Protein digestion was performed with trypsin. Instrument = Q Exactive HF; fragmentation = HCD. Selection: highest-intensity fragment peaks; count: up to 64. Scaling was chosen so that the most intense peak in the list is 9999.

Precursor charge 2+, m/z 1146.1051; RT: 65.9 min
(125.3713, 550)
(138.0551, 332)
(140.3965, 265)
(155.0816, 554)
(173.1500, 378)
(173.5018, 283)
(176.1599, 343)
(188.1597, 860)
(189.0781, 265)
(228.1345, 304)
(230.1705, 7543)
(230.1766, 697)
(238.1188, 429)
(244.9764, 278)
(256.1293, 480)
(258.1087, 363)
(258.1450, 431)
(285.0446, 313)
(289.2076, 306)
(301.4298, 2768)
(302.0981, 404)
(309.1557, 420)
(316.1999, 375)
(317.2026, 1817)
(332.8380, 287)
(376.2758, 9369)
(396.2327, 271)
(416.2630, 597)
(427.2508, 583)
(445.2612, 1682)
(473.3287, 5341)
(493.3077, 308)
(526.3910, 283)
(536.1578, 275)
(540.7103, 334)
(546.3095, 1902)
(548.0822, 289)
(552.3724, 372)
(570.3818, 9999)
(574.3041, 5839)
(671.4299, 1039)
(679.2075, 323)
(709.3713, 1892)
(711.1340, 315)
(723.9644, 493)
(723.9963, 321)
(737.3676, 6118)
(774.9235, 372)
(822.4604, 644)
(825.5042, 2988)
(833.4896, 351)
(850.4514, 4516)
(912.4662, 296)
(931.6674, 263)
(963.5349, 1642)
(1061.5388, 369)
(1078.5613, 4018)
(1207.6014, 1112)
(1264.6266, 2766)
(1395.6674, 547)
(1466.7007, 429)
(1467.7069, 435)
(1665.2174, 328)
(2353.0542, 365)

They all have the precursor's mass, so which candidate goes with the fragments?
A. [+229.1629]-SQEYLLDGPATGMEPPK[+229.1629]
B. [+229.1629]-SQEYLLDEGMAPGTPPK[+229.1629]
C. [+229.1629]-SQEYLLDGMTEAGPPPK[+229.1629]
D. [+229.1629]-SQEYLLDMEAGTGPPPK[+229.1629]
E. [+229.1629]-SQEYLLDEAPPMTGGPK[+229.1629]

Option B. Counting the matched b and y ions gives 10 for A, 16 for B, 10 for C, 12 for D and 10 for E.

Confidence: secure
Ion assignments:
int PG 155.0816
intact tag 230.1705
int PGT-H2O 238.1188
int PGT 256.1293
int QE 258.1087
a1 289.2076
int DEG 302.0981
b1 317.2026
y1 376.2758
b2-H2O 427.2508
b2 445.2612
y2 473.3287
a3 546.3095
y3-H2O 552.3724
y3 570.3818
b3 574.3041
y4 671.4299
a4 709.3713
b4 737.3676
a5 822.4604
y6 825.5042
b5 850.4514
b6 963.5349
b7-NH3 1061.5388
b7 1078.5613
b8 1207.6014
b9 1264.6266
b10 1395.6674
b11 1466.7007
b11 M+1 1467.7069